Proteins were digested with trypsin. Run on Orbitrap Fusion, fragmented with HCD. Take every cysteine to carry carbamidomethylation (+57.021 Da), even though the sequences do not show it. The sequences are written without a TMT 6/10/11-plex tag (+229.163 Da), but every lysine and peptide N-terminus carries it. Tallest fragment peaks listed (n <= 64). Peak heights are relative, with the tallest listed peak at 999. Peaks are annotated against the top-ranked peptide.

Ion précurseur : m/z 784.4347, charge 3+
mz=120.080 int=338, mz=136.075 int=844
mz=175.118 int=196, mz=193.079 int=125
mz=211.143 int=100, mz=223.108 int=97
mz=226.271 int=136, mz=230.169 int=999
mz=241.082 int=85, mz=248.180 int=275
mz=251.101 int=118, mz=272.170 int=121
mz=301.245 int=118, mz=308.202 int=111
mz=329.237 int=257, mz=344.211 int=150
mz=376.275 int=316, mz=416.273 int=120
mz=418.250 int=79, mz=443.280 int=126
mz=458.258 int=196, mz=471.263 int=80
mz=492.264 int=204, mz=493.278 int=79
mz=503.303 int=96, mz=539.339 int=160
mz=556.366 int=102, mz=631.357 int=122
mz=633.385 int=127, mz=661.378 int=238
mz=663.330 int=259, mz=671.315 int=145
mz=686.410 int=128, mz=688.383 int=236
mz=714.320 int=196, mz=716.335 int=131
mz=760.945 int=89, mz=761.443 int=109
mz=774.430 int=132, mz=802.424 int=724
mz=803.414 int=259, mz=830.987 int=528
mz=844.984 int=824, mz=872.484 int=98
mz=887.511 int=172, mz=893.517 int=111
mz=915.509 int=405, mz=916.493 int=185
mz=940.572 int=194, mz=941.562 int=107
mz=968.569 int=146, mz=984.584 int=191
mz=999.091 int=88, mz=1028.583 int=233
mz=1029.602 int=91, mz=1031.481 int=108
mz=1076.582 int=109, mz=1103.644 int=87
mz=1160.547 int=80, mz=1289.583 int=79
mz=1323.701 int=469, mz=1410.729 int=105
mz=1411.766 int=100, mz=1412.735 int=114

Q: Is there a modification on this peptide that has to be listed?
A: Modifications to report: none.

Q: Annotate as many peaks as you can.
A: 136.075 imm(Y) | 193.079 y2 | 230.169 whole tag | 301.245 a1 | 329.237 b1 | 416.273 b2 | 471.263 int PPLY | 503.303 b3 | 631.357 b4 | 663.330 y6 | 688.383 b5 | 760.945 b13 2+ | 761.443 b13 2+ iso1 | 774.430 a6 | 802.424 b6 | 844.984 b15 2+ | 887.511 a7 | 893.517 b16 2+ | 915.509 b7 | 916.493 y18-NH3 2+ | 1028.583 b8 | 1323.701 y13

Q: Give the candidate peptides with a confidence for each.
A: {"VSSQGNLIPARPAPAPPLYSS": "confident"}

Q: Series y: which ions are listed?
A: y2, y6 and y13.

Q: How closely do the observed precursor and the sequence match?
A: Calc. m/z 784.4355, error -1.1 ppm.

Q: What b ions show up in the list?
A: b1, b2, b3, b4, b5, b6, b7, b8, b13, b15 and b16.